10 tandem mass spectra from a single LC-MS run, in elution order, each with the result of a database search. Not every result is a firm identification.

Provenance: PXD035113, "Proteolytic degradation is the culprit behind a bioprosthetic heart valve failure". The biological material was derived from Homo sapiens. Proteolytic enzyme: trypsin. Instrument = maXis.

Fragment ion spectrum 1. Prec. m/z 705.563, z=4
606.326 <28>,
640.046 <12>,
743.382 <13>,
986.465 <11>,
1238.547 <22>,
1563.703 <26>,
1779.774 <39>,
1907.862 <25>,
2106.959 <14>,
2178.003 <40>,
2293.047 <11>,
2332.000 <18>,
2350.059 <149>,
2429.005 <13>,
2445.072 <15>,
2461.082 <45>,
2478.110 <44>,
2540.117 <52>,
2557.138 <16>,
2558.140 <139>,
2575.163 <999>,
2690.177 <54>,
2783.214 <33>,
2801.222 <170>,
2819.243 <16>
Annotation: -
Candidates: unassigned
Neutral mass: 2818.223 Da

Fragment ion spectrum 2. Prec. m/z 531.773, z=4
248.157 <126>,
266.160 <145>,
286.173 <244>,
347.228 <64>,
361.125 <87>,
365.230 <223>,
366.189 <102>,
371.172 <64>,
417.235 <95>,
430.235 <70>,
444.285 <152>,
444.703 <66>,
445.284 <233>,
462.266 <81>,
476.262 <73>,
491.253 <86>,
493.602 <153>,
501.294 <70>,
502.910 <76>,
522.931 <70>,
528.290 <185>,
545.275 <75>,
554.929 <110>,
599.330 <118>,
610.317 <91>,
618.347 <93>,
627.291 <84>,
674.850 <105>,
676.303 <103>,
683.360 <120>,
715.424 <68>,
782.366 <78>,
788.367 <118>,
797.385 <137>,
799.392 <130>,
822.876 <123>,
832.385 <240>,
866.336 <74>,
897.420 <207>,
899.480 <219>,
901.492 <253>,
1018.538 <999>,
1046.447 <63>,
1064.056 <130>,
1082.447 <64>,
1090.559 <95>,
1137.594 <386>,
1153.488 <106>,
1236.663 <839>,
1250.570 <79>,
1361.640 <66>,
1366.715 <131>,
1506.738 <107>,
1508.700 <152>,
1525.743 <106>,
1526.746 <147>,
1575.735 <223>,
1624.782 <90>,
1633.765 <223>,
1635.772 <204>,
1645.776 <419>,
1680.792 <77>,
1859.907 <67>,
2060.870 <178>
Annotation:
248.157	y2
266.160	b2
347.228	y3
365.230	b3
371.172	b6-H2O²⁺
444.285	y4
444.703	b7²⁺
502.910	b13³⁺
528.290	b4
599.330	b5
610.317	y12-NH3²⁺
618.347	y6
674.850	y13-NH3²⁺
683.360	y13²⁺
788.367	b14-H2O²⁺
797.385	b14²⁺
832.385	b15-NH3²⁺
899.480	y9
1018.538	y10-H2O
1137.594	y11
1236.663	y12
1506.738	b13
1508.700	y14-NH3
1525.743	y14
1526.746	y14+i
1575.735	b14-H2O
1680.792	b15
1859.907	b17-NH3
Candidates:
  HKVYAC[Carbamidomethyl]EVTHQ[Ammonia-loss]GLSSPVTK | 35%
  anything else | 65%
Neutral mass: 2123.063 Da

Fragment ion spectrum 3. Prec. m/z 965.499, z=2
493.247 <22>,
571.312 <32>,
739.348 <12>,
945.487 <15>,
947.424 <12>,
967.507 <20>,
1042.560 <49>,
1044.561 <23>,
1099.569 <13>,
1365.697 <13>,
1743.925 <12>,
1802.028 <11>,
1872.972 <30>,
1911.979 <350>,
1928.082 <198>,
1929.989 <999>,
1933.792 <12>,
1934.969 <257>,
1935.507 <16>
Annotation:
493.247	b4-H2O
945.487	y8
967.507	b8-H2O
1042.560	y9
1743.925	y15
1929.989	prec
Candidates:
  [Carbamidomethyl]-EPQVYTLPPSRDELTK | 35%
  anything else | 65%
Neutral mass: 1928.983 Da

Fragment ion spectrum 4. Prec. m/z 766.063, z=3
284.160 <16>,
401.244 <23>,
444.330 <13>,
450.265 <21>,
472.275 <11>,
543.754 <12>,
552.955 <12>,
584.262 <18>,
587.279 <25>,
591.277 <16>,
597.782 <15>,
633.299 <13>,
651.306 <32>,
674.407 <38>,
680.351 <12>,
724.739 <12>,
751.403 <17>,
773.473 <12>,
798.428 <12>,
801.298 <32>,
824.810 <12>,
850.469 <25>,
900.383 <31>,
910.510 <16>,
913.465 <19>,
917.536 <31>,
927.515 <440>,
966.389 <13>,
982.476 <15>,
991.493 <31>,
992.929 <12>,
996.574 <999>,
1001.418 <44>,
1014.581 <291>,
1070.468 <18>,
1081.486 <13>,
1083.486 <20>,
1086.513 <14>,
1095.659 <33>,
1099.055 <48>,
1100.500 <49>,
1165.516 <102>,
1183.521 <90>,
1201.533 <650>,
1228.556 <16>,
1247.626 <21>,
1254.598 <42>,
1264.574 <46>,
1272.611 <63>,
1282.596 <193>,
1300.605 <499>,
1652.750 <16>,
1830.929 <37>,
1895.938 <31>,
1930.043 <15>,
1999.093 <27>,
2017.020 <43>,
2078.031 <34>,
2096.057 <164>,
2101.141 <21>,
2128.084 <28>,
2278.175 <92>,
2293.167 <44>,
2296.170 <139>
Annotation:
284.160	b3-H2O
401.244	b4
450.265	y9-H2O²⁺
472.275	b5
543.754	b11²⁺
674.407	y6
773.473	y7
917.536	y9
996.574	y10-H2O
1014.581	y10
1086.513	b11
1095.659	y11-H2O
1099.055	y22²⁺
1165.516	b12-H2O
1183.521	b12
1254.598	a13
1264.574	b13-H2O
1282.596	b13
1895.938	y19
2078.031	y21-H2O
2096.057	y21
2296.170	prec
Candidates:
  VTTVASHTSDSD[Dehydrated]VPSGVTEVVVK | 20%
  VTTVASHTSDSDVPS[Dehydrated]GVTEVVVK | 15%
  anything else | 65%
Neutral mass: 2295.167 Da

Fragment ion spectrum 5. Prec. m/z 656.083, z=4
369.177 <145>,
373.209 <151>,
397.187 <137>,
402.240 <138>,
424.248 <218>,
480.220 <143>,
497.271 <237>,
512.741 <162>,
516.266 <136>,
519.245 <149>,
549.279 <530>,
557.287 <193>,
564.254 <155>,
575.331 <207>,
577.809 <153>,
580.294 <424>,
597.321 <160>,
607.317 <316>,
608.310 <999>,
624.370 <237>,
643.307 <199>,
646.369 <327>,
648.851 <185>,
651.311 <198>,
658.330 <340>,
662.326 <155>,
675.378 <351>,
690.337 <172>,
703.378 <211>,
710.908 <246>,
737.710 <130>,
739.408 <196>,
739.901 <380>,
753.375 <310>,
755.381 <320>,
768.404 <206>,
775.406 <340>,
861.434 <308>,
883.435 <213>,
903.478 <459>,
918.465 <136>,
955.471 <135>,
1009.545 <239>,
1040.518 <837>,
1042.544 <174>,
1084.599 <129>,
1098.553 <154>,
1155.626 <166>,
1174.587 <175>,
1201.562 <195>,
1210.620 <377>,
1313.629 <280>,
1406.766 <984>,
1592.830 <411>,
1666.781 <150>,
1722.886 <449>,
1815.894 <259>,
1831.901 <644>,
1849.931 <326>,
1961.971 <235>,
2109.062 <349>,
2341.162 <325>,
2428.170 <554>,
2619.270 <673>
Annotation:
369.177	internal-PDGV
402.240	y4
575.331	internal-PVIHQ
607.317	b6-H2O
608.310	b6-NH3
646.369	y6
675.378	y12²⁺
755.381	b7-NH3
768.404	y14²⁺
775.406	y7
861.434	y15²⁺
883.435	b8-NH3
903.478	y8
1040.518	y9
1174.587	y21-NH3²⁺
1201.562	b10
1831.901	y16-H2O
1849.931	y16
Candidates:
  QKPDGVFQE[Carbamidomethyl]DAPVIHQEMIGGLR | 25%
  QKPDGVFQEDAPVIH[Carbamidomethyl]QEMIGGLR | 10%
  anything else | 65%
Neutral mass: 2620.303 Da

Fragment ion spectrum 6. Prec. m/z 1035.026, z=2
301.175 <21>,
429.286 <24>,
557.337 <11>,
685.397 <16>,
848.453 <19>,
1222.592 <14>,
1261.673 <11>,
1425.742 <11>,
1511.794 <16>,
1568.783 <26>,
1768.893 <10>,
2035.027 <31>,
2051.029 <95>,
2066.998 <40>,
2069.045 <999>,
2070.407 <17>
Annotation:
429.286	y4
557.337	y5
685.397	y6
848.453	y7
1768.893	b15
2069.045	prec
Candidates:
  [Carbamidomethyl]-ASQGISSYLAWYQQKPGK | 30%
  anything else | 70%
Neutral mass: 2068.037 Da

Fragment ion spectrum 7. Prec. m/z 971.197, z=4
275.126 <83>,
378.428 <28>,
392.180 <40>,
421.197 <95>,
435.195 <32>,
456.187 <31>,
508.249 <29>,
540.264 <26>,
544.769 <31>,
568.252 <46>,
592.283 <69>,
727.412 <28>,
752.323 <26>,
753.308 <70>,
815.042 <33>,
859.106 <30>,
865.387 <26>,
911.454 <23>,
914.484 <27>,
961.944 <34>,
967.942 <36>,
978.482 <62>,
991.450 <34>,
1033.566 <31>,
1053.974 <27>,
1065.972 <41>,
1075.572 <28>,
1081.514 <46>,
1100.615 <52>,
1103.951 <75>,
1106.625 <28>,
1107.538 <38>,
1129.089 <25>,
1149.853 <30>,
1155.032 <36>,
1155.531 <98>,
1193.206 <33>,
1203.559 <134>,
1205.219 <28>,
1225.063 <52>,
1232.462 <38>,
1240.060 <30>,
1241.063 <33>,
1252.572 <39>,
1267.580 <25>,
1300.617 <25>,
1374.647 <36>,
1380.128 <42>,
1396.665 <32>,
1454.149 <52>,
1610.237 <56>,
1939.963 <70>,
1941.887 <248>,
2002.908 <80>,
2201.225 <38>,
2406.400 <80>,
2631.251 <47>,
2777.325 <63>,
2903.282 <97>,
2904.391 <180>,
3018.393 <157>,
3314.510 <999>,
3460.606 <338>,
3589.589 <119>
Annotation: -
Candidates: no reliable match
Neutral mass: 3880.759 Da

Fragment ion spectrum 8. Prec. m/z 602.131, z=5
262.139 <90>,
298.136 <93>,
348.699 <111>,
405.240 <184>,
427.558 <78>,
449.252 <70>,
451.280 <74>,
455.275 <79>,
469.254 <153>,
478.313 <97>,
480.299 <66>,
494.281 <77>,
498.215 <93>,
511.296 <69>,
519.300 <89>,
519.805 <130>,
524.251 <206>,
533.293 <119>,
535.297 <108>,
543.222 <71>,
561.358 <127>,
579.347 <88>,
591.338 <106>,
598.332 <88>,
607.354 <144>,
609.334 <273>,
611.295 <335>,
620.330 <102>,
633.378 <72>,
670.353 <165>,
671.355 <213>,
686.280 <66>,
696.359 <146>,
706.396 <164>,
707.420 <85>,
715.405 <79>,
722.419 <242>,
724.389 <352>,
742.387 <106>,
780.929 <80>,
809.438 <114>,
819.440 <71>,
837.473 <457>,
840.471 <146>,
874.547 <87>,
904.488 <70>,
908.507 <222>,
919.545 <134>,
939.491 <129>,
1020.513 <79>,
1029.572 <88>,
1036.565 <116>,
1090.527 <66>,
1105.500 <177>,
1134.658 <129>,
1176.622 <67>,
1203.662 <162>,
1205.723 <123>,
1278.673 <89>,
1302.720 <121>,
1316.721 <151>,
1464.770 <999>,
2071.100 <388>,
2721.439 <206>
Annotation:
262.139	y2
469.254	y9²⁺
498.215	internal-LSHC[Carbamidomethyl]
519.300	b9²⁺
533.293	y5
611.295	b5
670.353	y6
706.396	b13-H2O²⁺
715.405	b13²⁺
724.389	b6
819.440	b7-H2O
837.473	b7
840.471	y8
1278.673	y24²⁺
1316.721	b25²⁺
1464.770	y14
2071.100	y20
Candidates:
  LLSHC[Carbamidomethyl]LLVTLAAHLPAEFT[Dehydrated]PAVHASLDK | 55%
  LLSHC[Carbamidomethyl]LLVTLAAHLPAE[Dehydrated]FTPAVHASLDK | 30%
  anything else | 15%
Taxon: Homo sapiens
Neutral mass: 3005.619 Da

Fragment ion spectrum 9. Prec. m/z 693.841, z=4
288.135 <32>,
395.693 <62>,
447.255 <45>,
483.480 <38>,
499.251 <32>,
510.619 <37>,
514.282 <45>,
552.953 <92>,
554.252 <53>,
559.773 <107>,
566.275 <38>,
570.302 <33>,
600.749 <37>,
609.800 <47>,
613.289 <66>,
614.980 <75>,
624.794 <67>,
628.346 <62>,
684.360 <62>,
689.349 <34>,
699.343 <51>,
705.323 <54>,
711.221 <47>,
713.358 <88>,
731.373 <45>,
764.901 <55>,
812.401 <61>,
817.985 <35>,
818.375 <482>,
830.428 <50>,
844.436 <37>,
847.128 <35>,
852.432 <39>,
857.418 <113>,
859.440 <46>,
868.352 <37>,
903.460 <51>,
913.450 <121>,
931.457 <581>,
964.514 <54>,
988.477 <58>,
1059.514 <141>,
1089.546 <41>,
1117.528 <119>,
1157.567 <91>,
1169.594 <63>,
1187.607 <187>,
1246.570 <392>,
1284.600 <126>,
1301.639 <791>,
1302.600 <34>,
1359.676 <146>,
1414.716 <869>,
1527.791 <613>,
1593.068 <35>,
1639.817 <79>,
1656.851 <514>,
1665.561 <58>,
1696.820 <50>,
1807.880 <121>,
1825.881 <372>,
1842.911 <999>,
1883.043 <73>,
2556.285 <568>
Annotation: -
Candidates: unidentified
Neutral mass: 2771.335 Da

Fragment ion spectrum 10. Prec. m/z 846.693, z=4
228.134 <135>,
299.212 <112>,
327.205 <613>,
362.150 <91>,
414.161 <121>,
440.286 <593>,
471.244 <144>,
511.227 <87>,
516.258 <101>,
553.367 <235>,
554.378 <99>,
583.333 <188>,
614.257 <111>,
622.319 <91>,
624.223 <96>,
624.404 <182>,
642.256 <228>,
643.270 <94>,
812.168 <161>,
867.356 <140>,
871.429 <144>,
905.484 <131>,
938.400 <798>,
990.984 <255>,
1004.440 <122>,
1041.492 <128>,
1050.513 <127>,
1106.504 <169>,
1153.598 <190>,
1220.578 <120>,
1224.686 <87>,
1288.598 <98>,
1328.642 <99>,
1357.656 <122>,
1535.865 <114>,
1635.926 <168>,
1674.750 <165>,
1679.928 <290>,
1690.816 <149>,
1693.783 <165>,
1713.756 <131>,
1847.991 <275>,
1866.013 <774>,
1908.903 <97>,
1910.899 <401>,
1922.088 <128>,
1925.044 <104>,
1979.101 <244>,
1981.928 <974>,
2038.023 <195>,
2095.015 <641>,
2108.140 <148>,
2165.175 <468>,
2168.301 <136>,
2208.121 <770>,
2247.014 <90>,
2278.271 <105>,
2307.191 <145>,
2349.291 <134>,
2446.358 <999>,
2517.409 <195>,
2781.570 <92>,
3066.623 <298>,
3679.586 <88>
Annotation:
414.161	b4
614.257	a6
642.256	b6
867.356	b8
938.400	b9
1106.504	b11
1635.926	y14
1847.991	y16-H2O
1866.013	y16
1979.101	y17
2165.175	y18
2278.271	y19
2349.291	y20
2446.358	y21
2517.409	y22
Candidates:
  NPSDPMPQAPALWIETTAYALLH[Carbamidomethyl]LLLHEGK | 15%
  NPSDPMPQAPALWIETTAYALLHLLLH[Carbamidomethyl]EGK | 15%
  NPSDPMPQAPALWIETTAYALLHLLLHE[Carbamidomethyl]GK | 5%
  anything else | 65%
Neutral mass: 3382.743 Da